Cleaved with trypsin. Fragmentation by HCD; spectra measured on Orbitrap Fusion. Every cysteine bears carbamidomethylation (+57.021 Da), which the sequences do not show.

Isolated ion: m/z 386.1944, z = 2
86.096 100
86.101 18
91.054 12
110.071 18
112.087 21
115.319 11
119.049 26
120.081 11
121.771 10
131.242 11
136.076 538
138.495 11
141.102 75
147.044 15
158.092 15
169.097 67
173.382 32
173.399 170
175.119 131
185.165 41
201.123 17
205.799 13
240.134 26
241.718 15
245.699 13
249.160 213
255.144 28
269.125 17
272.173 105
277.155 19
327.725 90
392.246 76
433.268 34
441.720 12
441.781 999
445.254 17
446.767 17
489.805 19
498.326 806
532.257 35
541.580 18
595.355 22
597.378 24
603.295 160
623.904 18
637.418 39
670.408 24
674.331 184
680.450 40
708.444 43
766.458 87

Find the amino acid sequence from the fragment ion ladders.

Precursor neutral mass is 770.374 Da (m/z 386.1944, charge state 2+).

y-ion ladder, read starting at the C-terminus, from H2O plus a proton (19.018):
y1 175.119: +156.101 = R
y2 272.173: +97.054 = P
y4 532.257: +260.084 = maybe E + M; order not shown
y5 603.295: +71.038 = A
y6 674.331: +71.036 = A
From the final y ion to the full peptide (MH+): 97.05 = P

Stepping through the b ions from the N-terminus, beginning from a proton (1.007):
b2 169.097: +168.090 = maybe A + P; order not shown
b3 240.134: +71.037 = A

What the steps support is PAA{260.084}PR; they leave the rest open.

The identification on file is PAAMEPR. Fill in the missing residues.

260.084 Da is ME, whose residues add up to 260.083.
Whole peptide: calculated 770.375 Da, measured 770.374.

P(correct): 98%
Annotated peaks: 175.12 y1 | 272.17 y2 | 532.26 y4 | 603.30 y5 | 674.33 y6 | 169.10 b2 | 240.13 b3 | 158.09 y1-17 | 255.14 y2-17 | 141.10 a2 | 112.09 imm. R-17